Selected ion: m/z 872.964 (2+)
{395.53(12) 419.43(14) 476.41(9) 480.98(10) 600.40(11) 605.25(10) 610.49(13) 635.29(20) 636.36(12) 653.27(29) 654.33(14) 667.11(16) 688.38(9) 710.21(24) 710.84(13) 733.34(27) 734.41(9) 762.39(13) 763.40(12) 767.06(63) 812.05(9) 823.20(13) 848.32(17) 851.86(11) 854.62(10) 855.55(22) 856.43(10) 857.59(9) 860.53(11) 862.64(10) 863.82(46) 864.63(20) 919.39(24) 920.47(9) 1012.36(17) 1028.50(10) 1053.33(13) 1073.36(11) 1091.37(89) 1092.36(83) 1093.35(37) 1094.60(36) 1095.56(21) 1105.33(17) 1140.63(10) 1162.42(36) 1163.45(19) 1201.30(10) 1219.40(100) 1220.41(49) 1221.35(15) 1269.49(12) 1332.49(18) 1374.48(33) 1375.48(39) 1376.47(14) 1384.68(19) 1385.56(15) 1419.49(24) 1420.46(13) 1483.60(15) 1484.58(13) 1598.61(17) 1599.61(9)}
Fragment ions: y5 (605.25); y13++ (710.21); y6 (733.34); y6 isotope (734.41); y14++ (767.06); y15++ (823.20); y7 (848.32); parent-H2O++ (863.82); y8 (919.39); y8 isotope (920.47); b10 (1012.36); y9 (1105.33); b11 (1140.63); y10 (1162.42); y10 isotope (1163.45); y11 (1219.40); y11 isotope (1220.41); b12 (1269.49); y12 (1332.49); b13 (1384.68); b13 isotope (1385.56); y13 (1419.49); y13 isotope (1420.46); b14 (1483.60); b14 isotope (1484.58); b15 (1598.61); b15 isotope (1599.61)
Candidates:
1. VLLSIGGWADKEDVDK (very strong)
Formula: C78H125N19O26; Theoretical neutral mass: 1743.9043 Da; Intensity explained: 47%; Bond coverage: 15 of 15; From protein: Imaginal disc growth factor (BEMITA_LOCUS10150, A0A8K1P8G4); Protein positions: 98-113; Residues the ladder does not order: none

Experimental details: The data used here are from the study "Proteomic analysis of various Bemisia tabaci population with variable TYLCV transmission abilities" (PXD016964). Species of origin: Bemisia tabaci. Sample details: material: whole adult insects; medium: cotton seedlings. Protease used: trypsin. The mass spectrometer used for acquisition was LTQ Orbitrap Velos. The fragment scans are low resolution (about ±0.5 m/z).